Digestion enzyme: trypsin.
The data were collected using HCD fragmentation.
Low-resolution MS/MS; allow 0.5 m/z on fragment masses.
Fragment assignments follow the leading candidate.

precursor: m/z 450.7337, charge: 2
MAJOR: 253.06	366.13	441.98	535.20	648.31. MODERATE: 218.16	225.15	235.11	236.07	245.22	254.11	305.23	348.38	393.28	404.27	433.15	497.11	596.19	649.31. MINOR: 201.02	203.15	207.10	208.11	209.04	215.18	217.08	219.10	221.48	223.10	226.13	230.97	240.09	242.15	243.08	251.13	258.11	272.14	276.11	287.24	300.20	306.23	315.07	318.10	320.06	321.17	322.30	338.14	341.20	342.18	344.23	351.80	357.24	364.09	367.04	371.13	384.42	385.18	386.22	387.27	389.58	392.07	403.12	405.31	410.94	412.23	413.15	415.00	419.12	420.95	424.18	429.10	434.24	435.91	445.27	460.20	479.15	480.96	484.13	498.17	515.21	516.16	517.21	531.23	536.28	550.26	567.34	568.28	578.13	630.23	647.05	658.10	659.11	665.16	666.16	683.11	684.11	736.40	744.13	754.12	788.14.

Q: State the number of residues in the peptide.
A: 8 residues in total.

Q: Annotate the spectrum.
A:
- 218.16: y2+ +AK
- 305.23: y3+ +S
- 404.27: y4+ +V
- 535.20: y5+ +M
- 648.31: y6+ +I
- 393.28: y7++ +H
- 253.06: b2+ +DH
- 366.13: b3+ +I
- 497.11: b4+ +M
- 596.19: b5+ +V
- 235.11: b2-H2O+
- 225.15: a2+
- 338.14: a3+
- 441.98: parent-H2O++
- 367.04: b3+ iso1
- 405.31: y4+ iso1
- 498.17: b4+ iso1
- 536.28: y5+ iso1
- 649.31: y6+ iso1

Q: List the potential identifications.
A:
#1 DHIMVSAK (0.99)

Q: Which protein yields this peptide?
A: GTPase HflX (hflX, P94478), residues 336 to 343.

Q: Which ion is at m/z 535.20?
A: m/z: 535.20 | Ion: y5+ | Description: the last 5 residues (MVSAK), charge 1+

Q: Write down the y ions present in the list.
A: y2, y3, y4, y5, y6 and y7.

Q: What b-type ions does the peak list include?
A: b2, b3, b4 and b5.